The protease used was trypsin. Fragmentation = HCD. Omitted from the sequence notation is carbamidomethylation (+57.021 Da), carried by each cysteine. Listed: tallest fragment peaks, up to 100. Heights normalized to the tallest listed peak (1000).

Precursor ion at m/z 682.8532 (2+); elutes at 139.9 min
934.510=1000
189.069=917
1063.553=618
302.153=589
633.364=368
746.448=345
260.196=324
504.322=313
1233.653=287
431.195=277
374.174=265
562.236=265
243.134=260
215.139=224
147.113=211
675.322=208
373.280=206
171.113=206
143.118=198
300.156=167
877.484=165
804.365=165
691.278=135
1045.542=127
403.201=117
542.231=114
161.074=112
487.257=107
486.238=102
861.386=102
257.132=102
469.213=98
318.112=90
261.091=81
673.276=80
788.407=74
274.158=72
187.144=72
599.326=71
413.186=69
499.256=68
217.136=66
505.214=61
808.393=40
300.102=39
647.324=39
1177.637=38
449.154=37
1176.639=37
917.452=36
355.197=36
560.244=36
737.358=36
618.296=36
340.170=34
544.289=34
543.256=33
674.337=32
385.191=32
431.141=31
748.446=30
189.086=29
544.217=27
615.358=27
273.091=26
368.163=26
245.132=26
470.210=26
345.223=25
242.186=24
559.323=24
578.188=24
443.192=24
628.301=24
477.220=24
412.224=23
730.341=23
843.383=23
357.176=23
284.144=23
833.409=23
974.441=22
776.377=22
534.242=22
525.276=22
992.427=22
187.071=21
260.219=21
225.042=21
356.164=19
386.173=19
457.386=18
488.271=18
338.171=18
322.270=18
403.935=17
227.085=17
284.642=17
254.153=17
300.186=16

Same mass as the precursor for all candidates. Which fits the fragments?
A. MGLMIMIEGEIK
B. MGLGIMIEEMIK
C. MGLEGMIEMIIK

Candidate C: MGLEGMIEMIIK. A count of matched b and y ions gives 7 for A, 7 for B and 16 for C.

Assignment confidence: 99%
Labelled peaks:
934.510: y8
189.069: b2
1063.553: y9
302.153: b3
633.364: y5
746.448: y6
260.196: y2
504.322: y4
1233.653: y11
431.195: b4
374.174: internal MIE
243.134: internal LE
215.139: internal LE-CO
147.113: y1
373.280: y3
171.113: internal GL
143.118: internal GL-CO
300.156: internal GLE
877.484: y7
1045.542: y9-H2O
403.201: a4
161.074: a2
487.257: internal IEMI
861.386: b8
318.112: internal EGM
261.091: internal EM
274.158: a3
413.186: b4-H2O
217.136: internal MI-CO
505.214: internal MIEM
300.102: internal EGM-H2O
1177.637: y10 M+1
1176.639: y10
674.337: prec-NH3++
615.358: y5-H2O
245.132: internal MI
470.210: b5-H2O
242.186: y2-H2O
843.383: b8-H2O
357.176: internal GLEG
284.144: b3-H2O
992.427: b9
187.071: internal EG
356.164: internal MIE-H2O